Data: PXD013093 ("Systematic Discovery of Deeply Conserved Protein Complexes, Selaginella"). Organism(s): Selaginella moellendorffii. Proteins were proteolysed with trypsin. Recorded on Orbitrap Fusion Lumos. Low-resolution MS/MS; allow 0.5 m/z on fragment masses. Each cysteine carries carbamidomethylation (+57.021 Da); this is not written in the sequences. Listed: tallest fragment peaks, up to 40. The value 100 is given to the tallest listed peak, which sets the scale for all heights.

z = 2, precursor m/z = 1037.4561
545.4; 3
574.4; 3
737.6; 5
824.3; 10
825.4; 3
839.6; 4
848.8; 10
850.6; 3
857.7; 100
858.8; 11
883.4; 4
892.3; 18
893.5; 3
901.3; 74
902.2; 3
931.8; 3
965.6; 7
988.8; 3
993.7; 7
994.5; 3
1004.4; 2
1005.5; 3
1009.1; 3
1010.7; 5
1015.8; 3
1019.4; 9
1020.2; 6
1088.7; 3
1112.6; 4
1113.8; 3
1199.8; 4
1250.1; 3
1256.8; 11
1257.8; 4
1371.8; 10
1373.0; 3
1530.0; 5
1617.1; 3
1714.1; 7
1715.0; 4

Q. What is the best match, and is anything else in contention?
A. SWSPSGTDGSFDIYASDGPK
Estimated confidence: 0.99
Alternatives: nothing close

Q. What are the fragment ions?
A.
y_7 737.6
y_8 850.6
y_9 965.6
y_10 1112.6
y_11 1199.8
y_12 1256.8
y_13 1371.8
y_15 1530.0
y_16 1617.1
y_17 1714.1
y_17²⁺ 857.7
y_18²⁺ 901.3
b_5 545.4
y_17-H2O²⁺ 848.8
y_18-H2O²⁺ 892.3
y_10 iso1 1113.8
y_12 iso1 1257.8
y_13 iso1 1373.0
y_17 iso1 1715.0

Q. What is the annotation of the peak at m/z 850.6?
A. The m/z 850.6 peak is y_8, meaning the last 8 residues (IYASDGPK), charge 1+.

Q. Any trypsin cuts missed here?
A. There are none.

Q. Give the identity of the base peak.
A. The peak at m/z 857.7 is y_17²⁺: the last 17 residues (PSGTDGSFDIYASDGPK), charge 2+.